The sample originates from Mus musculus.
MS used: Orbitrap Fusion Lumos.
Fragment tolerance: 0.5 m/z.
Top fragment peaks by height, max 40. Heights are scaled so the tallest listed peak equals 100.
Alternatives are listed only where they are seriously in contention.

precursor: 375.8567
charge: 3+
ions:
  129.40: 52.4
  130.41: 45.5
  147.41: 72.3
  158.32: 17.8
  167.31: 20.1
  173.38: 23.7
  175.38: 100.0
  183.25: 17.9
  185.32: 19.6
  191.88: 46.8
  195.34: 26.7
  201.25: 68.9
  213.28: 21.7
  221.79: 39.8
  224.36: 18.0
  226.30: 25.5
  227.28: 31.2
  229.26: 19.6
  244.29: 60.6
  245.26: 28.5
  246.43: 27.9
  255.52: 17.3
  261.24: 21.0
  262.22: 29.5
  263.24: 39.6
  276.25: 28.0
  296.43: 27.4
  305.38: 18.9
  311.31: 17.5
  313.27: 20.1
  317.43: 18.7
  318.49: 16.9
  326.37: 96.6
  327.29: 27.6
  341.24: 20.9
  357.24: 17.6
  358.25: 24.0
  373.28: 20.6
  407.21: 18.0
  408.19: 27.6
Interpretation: KEVTKES[Phospho]PK - very high, 98%
Modifications: phosphorylation on S7 | Molecular formula: C45H81N12O19P | Monoisotopic mass: 1124.5479 Da | Intensity explained: 9% | Backbone bonds with an ion: 3 of 8 | Species: Mus musculus | Measured neutral mass: 1124.548 Da
Peak identities: 244.29 (y2) | 313.27 (y3-H3PO4) | 357.24 (b3) | 358.25 (b6++)